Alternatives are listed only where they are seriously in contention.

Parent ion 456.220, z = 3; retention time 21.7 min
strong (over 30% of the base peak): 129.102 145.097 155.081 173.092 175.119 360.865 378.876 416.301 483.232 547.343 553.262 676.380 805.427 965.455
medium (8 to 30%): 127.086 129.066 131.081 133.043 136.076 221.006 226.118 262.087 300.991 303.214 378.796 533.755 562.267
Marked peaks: 129.066 is int AG, 133.043 is imm C(cam), 145.097 is a2, 155.081 is b2-H2O, 173.092 is b2, 175.119 is y1, 226.118 is b3-H2O, 262.087 is int TC[Carbamidomethyl], 303.214 is y2, 416.301 is y3, 483.232 is y7²⁺, 533.755 is y8²⁺, 547.343 is y4, 553.262 is y9-H2O²⁺, 562.267 is y9²⁺, 676.380 is y5, 805.427 is y6, 965.455 is y7
Leading candidate: ATAGTC[Carbamidomethyl]EEMIKR
Match confidence: 75%
Close rivals: ATAGTC[Carbamidomethyl]EEMLKR (25%)
These differ only by I and L, which have the same mass.
Observed mass: 1365.638 Da

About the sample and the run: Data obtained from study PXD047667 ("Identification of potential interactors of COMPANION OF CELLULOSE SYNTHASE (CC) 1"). Sampled organism(s): Arabidopsis thaliana. The sample: material: seedlings; time: 10 days growth; medium: liquid half-strength Murashige and Skoog with 1% sucrose; extract: microsomal fraction, anti-GFP immunoprecipitation. Protease used: trypsin. Mass spectrometer: Q Exactive HF. Fragmentation method: HCD.